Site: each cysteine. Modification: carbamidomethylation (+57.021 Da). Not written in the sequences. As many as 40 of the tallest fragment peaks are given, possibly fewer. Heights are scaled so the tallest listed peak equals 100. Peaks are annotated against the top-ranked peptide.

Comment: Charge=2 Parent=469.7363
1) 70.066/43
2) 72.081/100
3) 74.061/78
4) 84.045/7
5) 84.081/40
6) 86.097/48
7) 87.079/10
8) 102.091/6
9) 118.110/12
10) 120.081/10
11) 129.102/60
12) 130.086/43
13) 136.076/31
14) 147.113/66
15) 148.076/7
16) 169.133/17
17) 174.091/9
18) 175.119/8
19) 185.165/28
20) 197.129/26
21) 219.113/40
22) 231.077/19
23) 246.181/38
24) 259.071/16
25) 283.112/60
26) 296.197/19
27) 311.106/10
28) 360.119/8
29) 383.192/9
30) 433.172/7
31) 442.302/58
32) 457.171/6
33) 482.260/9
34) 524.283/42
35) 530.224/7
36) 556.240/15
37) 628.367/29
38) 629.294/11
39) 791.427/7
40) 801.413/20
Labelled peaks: 147.113 y1 | 246.181 y2 | 442.302 y4 | 628.367 y6 | 791.427 y7 | 311.106 b2 | 129.102 y1-H2O | 130.086 y1-NH3 | 433.172 b4-CH4SO | 530.224 b5-CH4SO | 629.294 b6-CH4SO | 283.112 a2 | 169.133 internal-PV-CO | 197.129 internal-PV | 296.197 internal-PVV | 383.192 internal-GEPV | 70.066 P immonium | 72.081 V immonium | 84.045 E-H2O immonium | 84.081 K-NH3 immonium | 136.076 Y immonium
Likeliest peptide: M[+15.9949]YGEPVVK
Confidence: secure, 99%
PTMs: oxidation on M1
Chemical formula: C42H67N9O13S
Precursor error: +0.2 ppm
Explained intensity: 64%
Order taken from the database: G3-E4, P5-V6

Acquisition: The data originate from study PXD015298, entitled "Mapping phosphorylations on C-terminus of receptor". The sample derives from Spodoptera frugiperda. The study maps phosphorylation sites on the C-terminal tail of the engineered receptor β2V2R, a GPCR in complex with beta-arrestin, produced in insect cells. Gel bands of the receptor were digested and analysed to find the phosphorylation states of C-terminal peptides. Experimental condition: extract: in-gel tryptic digest. The proteins had been digested by trypsin. Instrument = Q Exactive HF. The peak lists were processed by MaxQuant, which moves fragments of known charge to their 1+ m/z.